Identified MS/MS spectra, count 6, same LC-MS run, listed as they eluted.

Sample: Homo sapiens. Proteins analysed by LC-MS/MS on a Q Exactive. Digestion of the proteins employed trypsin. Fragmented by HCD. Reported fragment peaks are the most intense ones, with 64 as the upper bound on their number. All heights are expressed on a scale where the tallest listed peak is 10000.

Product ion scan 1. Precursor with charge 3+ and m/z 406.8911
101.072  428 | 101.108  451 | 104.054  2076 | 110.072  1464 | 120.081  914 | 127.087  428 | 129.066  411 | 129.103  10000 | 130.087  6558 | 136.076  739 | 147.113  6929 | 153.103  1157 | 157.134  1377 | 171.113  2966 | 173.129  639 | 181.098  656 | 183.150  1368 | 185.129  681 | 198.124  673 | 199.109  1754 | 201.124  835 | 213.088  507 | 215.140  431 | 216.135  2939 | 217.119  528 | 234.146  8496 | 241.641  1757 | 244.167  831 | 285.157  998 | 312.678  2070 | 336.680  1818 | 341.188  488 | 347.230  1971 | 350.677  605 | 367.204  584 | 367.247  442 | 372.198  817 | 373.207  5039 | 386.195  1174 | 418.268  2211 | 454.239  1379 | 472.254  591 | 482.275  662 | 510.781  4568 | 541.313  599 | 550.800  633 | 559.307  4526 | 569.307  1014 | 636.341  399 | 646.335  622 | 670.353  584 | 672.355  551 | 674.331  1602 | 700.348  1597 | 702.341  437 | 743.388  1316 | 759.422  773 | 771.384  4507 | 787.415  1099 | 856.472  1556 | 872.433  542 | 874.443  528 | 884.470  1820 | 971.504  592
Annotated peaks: 147.113 y1 +K, 234.146 y2 +S, 347.230 y3 +L, 418.268 y4 +A, 636.341 y6 +SM, 454.239 y8^2 +RD, 510.781 y9^2 +I, 559.307 y10^2 +P, 373.207 y10^3, 199.109 b2 +TP, 670.353 b6, 872.433 b8 +MA, 129.103 y1-H2O, 130.087 y1-NH3, 216.135 y2-H2O, 217.119 y2-NH3, 201.124 y4-NH3^2, 550.800 y10-NH3^2, 181.098 b2-H2O, 171.113 a2, 157.134 AL-CO internal, 185.129 AL internal, 367.247 PIR internal, 472.254 IRDS internal, 482.275 PIRD internal, 569.307 PIRDS internal, 700.348 PIRDSM internal, 101.108 imm K, 104.054 imm M
Best match: TPIRDSMALSK, probability 0.99
Calculated monoisotopic mass: 1217.6438 Da | Protein: L-serine dehydratase/L-threonine deaminase (SDS, P20132)

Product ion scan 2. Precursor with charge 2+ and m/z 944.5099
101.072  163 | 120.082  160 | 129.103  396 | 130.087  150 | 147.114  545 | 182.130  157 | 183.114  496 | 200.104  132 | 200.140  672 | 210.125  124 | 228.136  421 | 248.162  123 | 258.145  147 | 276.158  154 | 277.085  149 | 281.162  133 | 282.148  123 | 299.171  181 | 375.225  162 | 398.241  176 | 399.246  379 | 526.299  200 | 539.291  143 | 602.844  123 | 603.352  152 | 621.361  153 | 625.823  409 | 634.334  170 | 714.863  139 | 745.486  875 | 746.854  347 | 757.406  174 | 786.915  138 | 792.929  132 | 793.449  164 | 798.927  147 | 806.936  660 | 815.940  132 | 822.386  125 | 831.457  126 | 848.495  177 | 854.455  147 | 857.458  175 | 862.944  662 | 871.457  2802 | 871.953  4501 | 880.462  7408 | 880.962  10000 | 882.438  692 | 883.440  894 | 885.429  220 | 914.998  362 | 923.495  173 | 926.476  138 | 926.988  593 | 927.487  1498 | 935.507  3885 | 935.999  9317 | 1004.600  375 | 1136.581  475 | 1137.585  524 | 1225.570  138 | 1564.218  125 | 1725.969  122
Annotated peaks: 147.114 y1 +K, 276.158 y2 +E, 375.225 y3 +V, 621.361 y5 +FV, 848.495 y7 +AR, 1004.600 y8 +R, 602.844 y10^2 +AE, 880.462 y15^2, 228.136 b2 +QV, 299.171 b3 +A, 634.334 b11^2, 757.406 b13^2 +FV, 806.936 b14^2 +V, 871.457 b15^2 +E, 129.103 y1-H2O, 130.087 y1-NH3, 258.145 y2-H2O, 603.352 y5-H2O, 831.457 y7-NH3, 786.915 y13-NH3^2, 871.953 y15-NH3^2, 210.125 b2-H2O, 281.162 b3-H2O, 282.148 b3-NH3, 625.823 b11-NH3^2, 862.944 b15-NH3^2, 101.072 a1, 200.140 a2, 935.507 precursor-H2O^2, 935.999 precursor-NH3^2, 200.104 AQ internal, 120.082 imm F, 880.962 y15^2 isotope
Best match: QVAQQEAERARFVVEK, probability 0.99
Calculated monoisotopic mass: 1886.9963 Da | Protein: Prohibitin 1 (PHB1, P35232)

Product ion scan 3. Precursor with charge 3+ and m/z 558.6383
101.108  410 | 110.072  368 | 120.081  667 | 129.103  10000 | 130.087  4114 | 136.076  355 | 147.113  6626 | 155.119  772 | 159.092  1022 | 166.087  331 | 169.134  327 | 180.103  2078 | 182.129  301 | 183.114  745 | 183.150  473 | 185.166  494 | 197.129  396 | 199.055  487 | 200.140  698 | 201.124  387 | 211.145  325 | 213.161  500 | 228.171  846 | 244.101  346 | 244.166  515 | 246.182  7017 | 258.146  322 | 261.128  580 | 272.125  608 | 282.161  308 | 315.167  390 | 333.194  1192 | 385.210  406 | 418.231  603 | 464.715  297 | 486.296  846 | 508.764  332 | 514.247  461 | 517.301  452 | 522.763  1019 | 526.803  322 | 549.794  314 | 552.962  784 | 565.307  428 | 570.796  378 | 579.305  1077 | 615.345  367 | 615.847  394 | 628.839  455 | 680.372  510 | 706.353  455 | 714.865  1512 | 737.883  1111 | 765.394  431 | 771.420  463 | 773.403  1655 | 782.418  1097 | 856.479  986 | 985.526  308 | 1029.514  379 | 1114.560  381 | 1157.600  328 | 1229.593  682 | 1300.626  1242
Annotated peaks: 147.113 y1 +K, 246.182 y2 +V, 418.231 y4 +GD, 517.301 y5 +V, 615.847 y11^2, 680.372 y12^2 +E, 737.883 y13^2 +N[Deamidated], 773.403 y14^2 +A, 200.140 b2 +KA, 315.167 b3 +N[Deamidated], 522.763 b9^2, 1157.600 b10 +L, 579.305 b10^2, 628.839 b11^2 +V, 714.865 b13^2 +GD, 129.103 y1-H2O, 130.087 y1-NH3, 228.171 y2-H2O, 182.129 b2-H2O, 183.114 b2-NH3, 464.715 b8-NH3^2, 514.247 b9-NH3^2, 570.796 b10-NH3^2, 706.353 b13-NH3^2, 101.108 a1, 552.962 precursor-NH3^3, 185.166 VL-CO internal, 213.161 VL internal, 272.125 VGD internal, 385.210 LVGD internal
Best match: KAN[Deamidated]EVDRMVLVGDVK, probability 0.99
Calculated monoisotopic mass: 1672.8818 Da

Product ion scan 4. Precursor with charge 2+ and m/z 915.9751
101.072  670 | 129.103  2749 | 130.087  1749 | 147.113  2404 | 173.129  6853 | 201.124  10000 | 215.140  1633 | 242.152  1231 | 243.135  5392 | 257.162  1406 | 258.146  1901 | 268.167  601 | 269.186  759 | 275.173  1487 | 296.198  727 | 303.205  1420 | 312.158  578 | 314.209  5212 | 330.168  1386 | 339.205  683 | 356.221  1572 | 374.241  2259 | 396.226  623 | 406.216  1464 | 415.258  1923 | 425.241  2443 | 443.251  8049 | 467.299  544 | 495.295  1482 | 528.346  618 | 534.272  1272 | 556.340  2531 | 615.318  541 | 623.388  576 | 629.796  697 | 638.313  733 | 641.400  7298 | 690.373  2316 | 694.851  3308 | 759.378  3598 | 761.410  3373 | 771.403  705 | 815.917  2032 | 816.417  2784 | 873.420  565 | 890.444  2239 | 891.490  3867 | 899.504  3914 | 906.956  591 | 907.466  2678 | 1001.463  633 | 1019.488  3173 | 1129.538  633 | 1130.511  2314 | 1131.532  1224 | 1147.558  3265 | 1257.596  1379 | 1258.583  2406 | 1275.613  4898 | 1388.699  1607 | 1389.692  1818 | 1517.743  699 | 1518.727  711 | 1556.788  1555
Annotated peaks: 147.113 y1 +K, 275.173 y2 +Q, 406.216 y3 +M, 534.272 y4 +Q, 690.373 y5 +R, 761.410 y6 +A, 890.444 y7 +E, 1019.488 y8 +E, 1147.558 y9 +Q, 1275.613 y10 +Q, 638.313 y10^2, 1388.699 y11 +I, 694.851 y11^2, 1517.743 y12 +E, 759.378 y12^2, 815.917 y13^2 +L, 201.124 b2 +SL, 314.209 b3 +L, 443.251 b4 +E, 556.340 b5 +I, 1556.788 b13, 129.103 y1-H2O, 130.087 y1-NH3, 257.162 y2-H2O, 258.146 y2-NH3, 873.420 y7-NH3, 1129.538 y9-H2O, 1257.596 y10-H2O, 1258.583 y10-NH3, 629.796 y10-NH3^2, 296.198 b3-H2O, 425.241 b4-H2O, 173.129 a2, 415.258 a4, 907.466 precursor-NH3^2, 215.140 LE-CO internal, 242.152 IQ internal, 243.135 LE internal, 356.221 LLE internal, 101.072 imm Q, 816.417 y13^2 isotope, 1389.692 y11 isotope
Best match: SLLEIQQEEARQMQK, probability 0.99
Calculated monoisotopic mass: 1829.9305 Da | Protein: GRB10-interacting GYF protein 2 (GIGYF2, Q6Y7W6)

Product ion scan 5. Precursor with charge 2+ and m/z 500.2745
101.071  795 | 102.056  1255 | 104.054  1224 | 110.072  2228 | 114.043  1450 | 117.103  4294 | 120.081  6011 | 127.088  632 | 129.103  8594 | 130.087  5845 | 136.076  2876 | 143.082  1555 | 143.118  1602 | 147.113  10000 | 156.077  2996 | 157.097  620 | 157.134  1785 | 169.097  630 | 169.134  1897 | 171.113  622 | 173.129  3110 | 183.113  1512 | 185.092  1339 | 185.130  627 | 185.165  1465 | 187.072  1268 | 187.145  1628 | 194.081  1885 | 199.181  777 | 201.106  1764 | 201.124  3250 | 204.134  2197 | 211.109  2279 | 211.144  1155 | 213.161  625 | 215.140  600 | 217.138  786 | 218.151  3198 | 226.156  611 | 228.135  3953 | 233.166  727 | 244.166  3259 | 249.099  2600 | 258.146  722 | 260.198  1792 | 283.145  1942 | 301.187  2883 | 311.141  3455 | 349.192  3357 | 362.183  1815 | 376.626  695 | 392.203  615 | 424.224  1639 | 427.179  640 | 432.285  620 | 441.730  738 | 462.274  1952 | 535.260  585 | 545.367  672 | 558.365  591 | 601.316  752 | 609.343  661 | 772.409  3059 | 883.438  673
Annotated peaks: 147.113 y1 +K, 218.151 y2 +A, 349.192 y3 +M, 462.274 y4 +L, 609.343 y5 +F, 772.409 y6 +Y, 228.135 b2 +VQ, 129.103 y1-H2O, 130.087 y1-NH3, 201.124 y2-NH3, 883.438 y7-NH3, 211.109 b2-NH3, 392.203 FLM internal, 424.224 YFL internal, 101.071 imm Q, 104.054 imm M, 120.081 imm F, 136.076 imm Y
Best match: VQYFLMAK, probability 0.99
Calculated monoisotopic mass: 998.5259 Da | Protein: Laforin (EPM2A, O95278)

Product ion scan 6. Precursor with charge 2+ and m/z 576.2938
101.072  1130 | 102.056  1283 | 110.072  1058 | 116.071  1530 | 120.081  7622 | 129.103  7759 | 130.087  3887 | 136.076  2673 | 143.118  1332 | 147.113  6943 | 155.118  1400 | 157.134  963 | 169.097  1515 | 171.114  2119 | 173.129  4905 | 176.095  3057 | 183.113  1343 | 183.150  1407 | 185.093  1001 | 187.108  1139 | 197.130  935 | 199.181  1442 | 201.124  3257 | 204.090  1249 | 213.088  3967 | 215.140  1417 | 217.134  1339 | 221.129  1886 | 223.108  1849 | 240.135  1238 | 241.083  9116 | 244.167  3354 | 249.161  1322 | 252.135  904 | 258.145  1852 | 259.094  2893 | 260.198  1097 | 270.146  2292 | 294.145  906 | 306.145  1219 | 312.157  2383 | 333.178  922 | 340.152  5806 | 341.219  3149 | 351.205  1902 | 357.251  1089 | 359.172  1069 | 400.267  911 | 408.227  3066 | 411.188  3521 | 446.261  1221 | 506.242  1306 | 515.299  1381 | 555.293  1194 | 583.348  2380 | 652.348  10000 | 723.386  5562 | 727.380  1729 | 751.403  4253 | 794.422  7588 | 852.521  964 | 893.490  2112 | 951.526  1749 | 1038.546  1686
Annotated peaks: 147.113 y1 +K, 351.205 y3 +GF, 408.227 y4 +G, 555.293 y5 +F, 652.348 y6 +P, 723.386 y7 +A, 794.422 y8 +A, 893.490 y9 +V, 259.094 b2 +[Acetyl]-TD, 129.103 y1-H2O, 130.087 y1-NH3, 241.083 b2-H2O, 340.152 b3-H2O, 411.188 b4-H2O, 116.071 a1, 143.118 VA-CO internal, 169.097 AP internal, 171.114 VA internal, 240.135 AAP internal, 359.172 PFGG internal, 506.242 PFGGF internal, 120.081 imm F
Best match: [Acetyl]-TDVAAPFGGFK, probability 0.99
Calculated monoisotopic mass: 1150.5659 Da | Protein: Cytosolic 10-formyltetrahydrofolate dehydrogenase (ALDH1L1, O75891)